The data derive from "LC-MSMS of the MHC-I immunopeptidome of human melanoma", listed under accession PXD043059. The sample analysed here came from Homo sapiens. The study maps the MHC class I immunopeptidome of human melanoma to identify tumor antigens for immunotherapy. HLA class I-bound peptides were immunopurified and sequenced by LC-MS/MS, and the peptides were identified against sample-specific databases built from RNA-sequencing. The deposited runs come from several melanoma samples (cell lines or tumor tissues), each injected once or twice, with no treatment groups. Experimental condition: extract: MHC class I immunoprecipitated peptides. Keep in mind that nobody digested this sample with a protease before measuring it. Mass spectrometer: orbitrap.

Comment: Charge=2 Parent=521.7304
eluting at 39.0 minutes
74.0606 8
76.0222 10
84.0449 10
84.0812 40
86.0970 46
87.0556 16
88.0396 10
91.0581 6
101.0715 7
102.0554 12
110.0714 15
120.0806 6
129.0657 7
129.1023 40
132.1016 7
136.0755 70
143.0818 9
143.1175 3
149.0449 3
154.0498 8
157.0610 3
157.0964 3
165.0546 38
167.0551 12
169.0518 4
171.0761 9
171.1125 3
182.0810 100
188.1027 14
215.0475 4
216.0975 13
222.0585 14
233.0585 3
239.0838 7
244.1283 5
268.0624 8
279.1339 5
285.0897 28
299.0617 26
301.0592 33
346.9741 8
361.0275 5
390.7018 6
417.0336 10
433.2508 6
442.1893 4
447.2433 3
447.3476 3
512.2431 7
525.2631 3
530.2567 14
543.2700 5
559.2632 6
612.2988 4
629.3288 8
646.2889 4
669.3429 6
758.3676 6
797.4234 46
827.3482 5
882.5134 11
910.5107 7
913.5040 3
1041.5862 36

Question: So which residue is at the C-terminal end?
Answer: Tyrosine, Y.

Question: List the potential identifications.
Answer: NTDKAVECY
Confidence: near certain

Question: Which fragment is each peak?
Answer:
- y1, 182.0810
- immonium Y, 136.0755
- immonium K-NH3, 84.0812
- y2, 285.0897
- a1, 87.0556
- b5, 530.2567
- a2, 188.1027
- b2, 216.0975
- immonium E, 102.0554
- immonium E-H2O, 84.0449
- immonium D, 88.0396
- b6, 629.3288
- immonium T, 74.0606
- b5-H2O, 512.2431
- b7, 758.3676
- b4-NH3, 442.1893
- b6-NH3, 612.2988

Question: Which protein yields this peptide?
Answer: E3 SUMO-protein ligase RanBP2 (RANBP2, P49792), residues 75 to 83.